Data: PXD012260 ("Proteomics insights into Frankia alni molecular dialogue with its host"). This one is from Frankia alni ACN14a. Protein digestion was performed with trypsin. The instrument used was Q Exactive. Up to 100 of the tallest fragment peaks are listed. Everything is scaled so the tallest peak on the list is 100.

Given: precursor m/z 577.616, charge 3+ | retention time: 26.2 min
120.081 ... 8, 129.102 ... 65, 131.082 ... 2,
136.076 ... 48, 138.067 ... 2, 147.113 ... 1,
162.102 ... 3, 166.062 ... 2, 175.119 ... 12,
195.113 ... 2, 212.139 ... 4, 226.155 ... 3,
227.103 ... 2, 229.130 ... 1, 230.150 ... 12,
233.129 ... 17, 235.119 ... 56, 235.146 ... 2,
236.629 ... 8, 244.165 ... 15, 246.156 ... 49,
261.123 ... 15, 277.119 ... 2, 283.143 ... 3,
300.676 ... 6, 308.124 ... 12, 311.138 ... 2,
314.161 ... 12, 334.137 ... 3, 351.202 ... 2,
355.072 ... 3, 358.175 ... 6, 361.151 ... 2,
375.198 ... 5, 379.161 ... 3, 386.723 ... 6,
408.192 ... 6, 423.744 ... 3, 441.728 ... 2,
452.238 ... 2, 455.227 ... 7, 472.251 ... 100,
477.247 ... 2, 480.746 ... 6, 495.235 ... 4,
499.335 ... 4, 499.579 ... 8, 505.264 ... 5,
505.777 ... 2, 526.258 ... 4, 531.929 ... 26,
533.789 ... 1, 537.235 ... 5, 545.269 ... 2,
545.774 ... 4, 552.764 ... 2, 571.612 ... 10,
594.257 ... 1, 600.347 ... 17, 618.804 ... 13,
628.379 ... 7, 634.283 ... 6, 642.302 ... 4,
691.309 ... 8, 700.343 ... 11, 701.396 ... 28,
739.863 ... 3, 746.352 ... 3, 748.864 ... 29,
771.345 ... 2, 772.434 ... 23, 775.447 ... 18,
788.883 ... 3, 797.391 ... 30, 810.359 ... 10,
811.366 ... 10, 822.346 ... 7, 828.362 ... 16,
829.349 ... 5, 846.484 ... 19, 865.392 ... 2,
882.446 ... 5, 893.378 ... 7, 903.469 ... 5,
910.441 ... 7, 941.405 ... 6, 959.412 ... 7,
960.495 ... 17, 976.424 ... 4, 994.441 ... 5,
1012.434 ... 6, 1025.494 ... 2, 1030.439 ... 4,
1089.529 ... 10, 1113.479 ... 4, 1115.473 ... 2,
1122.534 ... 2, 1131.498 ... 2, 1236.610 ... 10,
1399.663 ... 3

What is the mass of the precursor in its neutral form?
1729.826 Da, the result of (m/z minus 1.00728) times 3.

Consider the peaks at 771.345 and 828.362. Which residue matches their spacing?
The interval measures 57.017 and matches glycine (G), residue mass 57.021.

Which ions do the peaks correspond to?
y1	175.119
y2	246.156
y3	375.198
y4	472.251
y4^2	236.629
y5	600.347
y5^2	300.676
y6	701.396
y6^2	351.202
y7	772.434
y7^2	386.723
y8	903.469
y8^2	452.238
y9	960.495
y9^2	480.746
y10	1089.529
y10^2	545.269
y11	1236.610
y11^2	618.804
y12	1399.663
y12^2	700.343
y13^2	748.864
y13^3	499.579
y14^2	797.391
y14^3	531.929
b2	235.119
b4	495.235
b5	642.302
b6	771.345
b7	828.362
b8	959.412
b9	1030.439
b10	1131.498
y2-17	229.130
y3-17	358.175
y4-17	455.227
y13-18^2	739.863
y14-17^2	788.883
b3-18	314.161
b7-18	810.359
b8-18	941.405
b9-18	1012.434
b10-18	1113.479
precursor-18^3	571.612
int. PP	195.113
int. TK-18	212.139
int. KP	226.155
int. PE	227.103
int. TK	230.150
int. PY-28	233.129
int. PY	261.123
int. FE	277.119
int. YF-28	283.143
int. YF	311.138
int. FEG	334.137
int. PYF	408.192
int. PYFE	537.235
int. PYFEG	594.257
int. PPYFE	634.283
int. PPYFEG	691.309
Imm-F	120.081
Imm-Y	136.076
b7-18 13C	811.366

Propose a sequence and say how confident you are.
HPPYFEGMATKPEAR (prob. 99%)